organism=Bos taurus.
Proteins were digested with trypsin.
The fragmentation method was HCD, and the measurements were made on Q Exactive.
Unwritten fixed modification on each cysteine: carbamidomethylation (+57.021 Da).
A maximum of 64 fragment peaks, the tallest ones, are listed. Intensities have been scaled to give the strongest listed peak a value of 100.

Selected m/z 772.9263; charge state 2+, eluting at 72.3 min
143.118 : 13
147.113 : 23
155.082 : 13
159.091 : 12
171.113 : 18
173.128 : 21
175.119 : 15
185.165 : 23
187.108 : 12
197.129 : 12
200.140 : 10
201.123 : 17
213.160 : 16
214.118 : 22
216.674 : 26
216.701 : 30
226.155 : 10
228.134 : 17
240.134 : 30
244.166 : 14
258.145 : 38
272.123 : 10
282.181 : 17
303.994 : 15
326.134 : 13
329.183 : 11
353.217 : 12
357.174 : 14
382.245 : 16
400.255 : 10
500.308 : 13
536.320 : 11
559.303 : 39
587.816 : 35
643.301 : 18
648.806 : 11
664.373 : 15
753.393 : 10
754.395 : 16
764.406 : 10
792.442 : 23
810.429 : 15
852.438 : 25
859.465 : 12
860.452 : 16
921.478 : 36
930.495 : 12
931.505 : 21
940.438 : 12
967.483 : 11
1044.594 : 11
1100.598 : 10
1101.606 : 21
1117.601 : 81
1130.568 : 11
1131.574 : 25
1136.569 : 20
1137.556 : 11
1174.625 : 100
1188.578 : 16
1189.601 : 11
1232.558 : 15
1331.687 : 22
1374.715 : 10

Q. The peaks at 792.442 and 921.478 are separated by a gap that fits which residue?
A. The distance between the peaks is 129.036, which fits the residue mass of glutamate (E), 129.043.

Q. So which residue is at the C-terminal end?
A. Arginine, symbol R.

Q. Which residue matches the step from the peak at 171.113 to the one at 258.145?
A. The spacing of 87.032 matches serine (S), whose residue mass is 87.032.

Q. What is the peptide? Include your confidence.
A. VASLGPVEQQTFLR [very strong]

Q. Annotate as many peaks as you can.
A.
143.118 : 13 [a2]
147.113 : 23 [unassigned]
155.082 : 13 [unassigned]
159.091 : 12 [unassigned]
171.113 : 18 [b2]
173.128 : 21 [unassigned]
175.119 : 15 [y1]
185.165 : 23 [unassigned]
187.108 : 12 [unassigned]
197.129 : 12 [unassigned]
200.140 : 10 [unassigned]
201.123 : 17 [unassigned]
213.160 : 16 [unassigned]
214.118 : 22 [unassigned]
216.674 : 26 [unassigned]
216.701 : 30 [unassigned]
226.155 : 10 [unassigned]
228.134 : 17 [unassigned]
240.134 : 30 [b3-H2O]
244.166 : 14 [unassigned]
258.145 : 38 [b3]
272.123 : 10 [unassigned]
282.181 : 17 [unassigned]
303.994 : 15 [unassigned]
326.134 : 13 [unassigned]
329.183 : 11 [internal ASLG]
353.217 : 12 [b4-H2O]
357.174 : 14 [internal VEQ]
382.245 : 16 [unassigned]
400.255 : 10 [unassigned]
500.308 : 13 [unassigned]
536.320 : 11 [y4]
559.303 : 39 [y9(2+)]
587.816 : 35 [y10(2+)]
643.301 : 18 [unassigned]
648.806 : 11 [unassigned]
664.373 : 15 [y5]
753.393 : 10 [unassigned]
754.395 : 16 [unassigned]
764.406 : 10 [precursor-NH3(2+)]
792.442 : 23 [y6]
810.429 : 15 [unassigned]
852.438 : 25 [unassigned]
859.465 : 12 [unassigned]
860.452 : 16 [unassigned]
921.478 : 36 [y7]
930.495 : 12 [unassigned]
931.505 : 21 [unassigned]
940.438 : 12 [unassigned]
967.483 : 11 [unassigned]
1044.594 : 11 [unassigned]
1100.598 : 10 [unassigned]
1101.606 : 21 [unassigned]
1117.601 : 81 [y9]
1130.568 : 11 [unassigned]
1131.574 : 25 [unassigned]
1136.569 : 20 [unassigned]
1137.556 : 11 [unassigned]
1174.625 : 100 [y10]
1188.578 : 16 [unassigned]
1189.601 : 11 [unassigned]
1232.558 : 15 [unassigned]
1331.687 : 22 [unassigned]
1374.715 : 10 [unassigned]

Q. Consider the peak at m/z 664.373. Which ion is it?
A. The ion at m/z 664.373 is y5, corresponding to the last 5 residues (QTFLR), charge 1+.

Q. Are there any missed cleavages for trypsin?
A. Missed sites: 0.

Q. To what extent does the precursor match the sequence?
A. Theoretical m/z = 772.9252, thus error = +1.4 ppm.